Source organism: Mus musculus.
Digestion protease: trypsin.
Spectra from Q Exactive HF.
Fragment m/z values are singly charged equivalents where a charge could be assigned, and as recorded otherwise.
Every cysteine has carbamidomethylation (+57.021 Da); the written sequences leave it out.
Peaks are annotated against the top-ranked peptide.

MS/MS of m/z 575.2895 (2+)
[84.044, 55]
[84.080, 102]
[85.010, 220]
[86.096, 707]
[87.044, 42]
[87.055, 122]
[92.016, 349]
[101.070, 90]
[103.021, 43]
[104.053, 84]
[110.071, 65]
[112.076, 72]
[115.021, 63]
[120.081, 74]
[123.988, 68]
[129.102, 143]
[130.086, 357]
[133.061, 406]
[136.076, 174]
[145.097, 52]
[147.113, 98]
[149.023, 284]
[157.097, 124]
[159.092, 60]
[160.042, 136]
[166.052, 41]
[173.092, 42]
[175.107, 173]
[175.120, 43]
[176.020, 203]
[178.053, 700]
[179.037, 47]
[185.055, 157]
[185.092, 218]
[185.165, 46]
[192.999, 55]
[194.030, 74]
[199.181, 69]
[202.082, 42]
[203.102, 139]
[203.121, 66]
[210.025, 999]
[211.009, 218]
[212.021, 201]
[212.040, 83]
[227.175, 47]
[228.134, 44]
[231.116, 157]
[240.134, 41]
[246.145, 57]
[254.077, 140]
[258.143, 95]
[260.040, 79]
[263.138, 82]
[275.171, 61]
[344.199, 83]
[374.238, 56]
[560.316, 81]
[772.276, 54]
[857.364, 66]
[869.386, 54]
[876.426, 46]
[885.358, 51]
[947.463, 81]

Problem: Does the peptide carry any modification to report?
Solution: The answer is no.

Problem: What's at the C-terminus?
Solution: K, that is, lysine.

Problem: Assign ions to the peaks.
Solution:
84.044: Q-NH3 immonium
84.080: K-NH3 immonium
101.070: Q immonium
104.053: M immonium
129.102: y1-H2O+
130.086: y1-NH3+
147.113: y1+
159.092: W immonium
175.107: a2+
185.092: b2-H2O+
203.102: b2+
246.145: a3+
258.143: y2-NH3+
275.171: y2+
374.238: y3+
560.316: y4+
876.426: y7+
947.463: y8+

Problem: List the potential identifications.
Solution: TTAGMQWVQK
Estimated confidence: 99%

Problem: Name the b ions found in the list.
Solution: b2.

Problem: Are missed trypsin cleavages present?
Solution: None.

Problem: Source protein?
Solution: MRP5 (Ighv9-4, Q925S1), residues 32 to 41.